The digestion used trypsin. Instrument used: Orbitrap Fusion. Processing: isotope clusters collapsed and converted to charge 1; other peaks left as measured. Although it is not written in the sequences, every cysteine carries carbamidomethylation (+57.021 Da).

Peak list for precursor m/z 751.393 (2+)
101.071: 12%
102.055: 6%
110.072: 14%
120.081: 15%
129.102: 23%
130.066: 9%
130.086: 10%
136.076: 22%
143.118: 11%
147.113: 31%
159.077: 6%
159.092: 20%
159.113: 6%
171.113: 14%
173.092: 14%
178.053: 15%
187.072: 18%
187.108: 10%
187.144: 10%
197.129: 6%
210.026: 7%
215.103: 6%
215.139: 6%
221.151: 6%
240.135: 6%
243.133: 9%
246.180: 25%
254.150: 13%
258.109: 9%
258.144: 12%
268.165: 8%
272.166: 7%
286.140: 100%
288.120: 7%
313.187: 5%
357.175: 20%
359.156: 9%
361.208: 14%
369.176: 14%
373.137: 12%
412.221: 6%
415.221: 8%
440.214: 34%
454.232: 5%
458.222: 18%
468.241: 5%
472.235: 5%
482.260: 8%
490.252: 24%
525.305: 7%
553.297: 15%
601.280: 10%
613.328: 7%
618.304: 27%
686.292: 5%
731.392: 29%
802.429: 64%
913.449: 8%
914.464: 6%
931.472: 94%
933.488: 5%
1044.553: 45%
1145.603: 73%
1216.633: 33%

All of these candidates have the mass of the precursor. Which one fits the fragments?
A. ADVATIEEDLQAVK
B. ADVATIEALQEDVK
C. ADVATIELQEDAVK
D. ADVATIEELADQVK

Which one? B, ADVATIEALQEDVK.

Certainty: 99%
What each peak is: immonium Q at 101.071, immonium E at 102.055, y1-H2O+ at 129.102, y1-NH3+ at 130.086, int(VA-CO) at 143.118, y1+ at 147.113, a2+ at 159.077, int(VA) at 171.113, int(AT) at 173.092, b2+ at 187.072, int(DV-CO) at 187.108, int(TI-CO) at 187.144, int(TI-H2O) at 197.129, int(DV) at 215.103, int(TI) at 215.139, int(IE) at 243.133, y2+ at 246.180, int(QE) at 258.109, a3+ at 258.144, b3+ at 286.140, int(ALQ) at 313.187, b4+ at 357.175, y3+ at 361.208, int(QED) at 373.137, int(ATIE) at 415.221, b5-H2O+ at 440.214, b5+ at 458.222, y4-H2O+ at 472.235, y4+ at 490.252, b6-H2O+ at 553.297, y5-NH3+ at 601.280, y5+ at 618.304, y6+ at 731.392, y7+ at 802.429, y8-H2O+ at 913.449, y8+ at 931.472, y9+ at 1044.553, y10+ at 1145.603, y11+ at 1216.633